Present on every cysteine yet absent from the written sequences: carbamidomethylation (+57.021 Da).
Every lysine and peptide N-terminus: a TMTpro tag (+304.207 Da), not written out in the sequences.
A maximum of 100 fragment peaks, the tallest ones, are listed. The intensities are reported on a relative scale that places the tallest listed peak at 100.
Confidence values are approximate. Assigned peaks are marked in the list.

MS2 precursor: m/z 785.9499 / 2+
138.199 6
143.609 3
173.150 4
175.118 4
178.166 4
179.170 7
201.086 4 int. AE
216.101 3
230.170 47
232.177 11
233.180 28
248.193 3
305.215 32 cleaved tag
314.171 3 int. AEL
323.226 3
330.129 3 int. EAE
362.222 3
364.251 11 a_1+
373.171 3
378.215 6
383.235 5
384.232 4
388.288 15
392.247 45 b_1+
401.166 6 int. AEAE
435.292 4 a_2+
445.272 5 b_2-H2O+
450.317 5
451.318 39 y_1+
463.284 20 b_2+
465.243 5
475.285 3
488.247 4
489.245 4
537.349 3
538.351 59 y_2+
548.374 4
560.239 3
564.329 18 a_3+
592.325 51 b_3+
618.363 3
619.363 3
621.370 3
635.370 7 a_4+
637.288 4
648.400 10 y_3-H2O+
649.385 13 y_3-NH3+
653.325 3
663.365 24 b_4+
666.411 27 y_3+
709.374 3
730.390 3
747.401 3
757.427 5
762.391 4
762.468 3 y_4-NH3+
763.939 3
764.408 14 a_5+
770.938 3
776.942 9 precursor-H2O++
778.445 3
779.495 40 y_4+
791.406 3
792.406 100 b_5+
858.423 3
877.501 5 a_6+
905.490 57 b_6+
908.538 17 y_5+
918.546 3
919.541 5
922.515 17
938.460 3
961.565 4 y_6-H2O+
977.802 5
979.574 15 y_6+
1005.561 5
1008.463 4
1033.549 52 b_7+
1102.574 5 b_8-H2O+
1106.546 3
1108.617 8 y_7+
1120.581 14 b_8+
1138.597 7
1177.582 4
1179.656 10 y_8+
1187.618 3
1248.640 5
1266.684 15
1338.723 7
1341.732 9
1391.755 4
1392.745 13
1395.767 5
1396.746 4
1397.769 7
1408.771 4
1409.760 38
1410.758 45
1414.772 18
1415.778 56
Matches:
1. SAEAELQSK (0.99)
Elemental formula: C55[13C]14H117N13[15N]4O23 | Calculated mass: 1569.8859 Da | Precursor mass error: -0.4 ppm | Explained intensity: 58% | Cleavages seen: 8 of 8 | Protein's organism: Homo sapiens | Precursor neutral mass: 1569.885 Da

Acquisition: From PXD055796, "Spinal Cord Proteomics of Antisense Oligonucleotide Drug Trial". Biological source: Homo sapiens. Sample details: run type: fraction series; material: spinal cord tissue; extract: high-pH reversed-phase peptide fraction; fraction: 60. Cleavage enzyme: trypsin. MS2 spectra: HCD, acquired on Orbitrap Astral.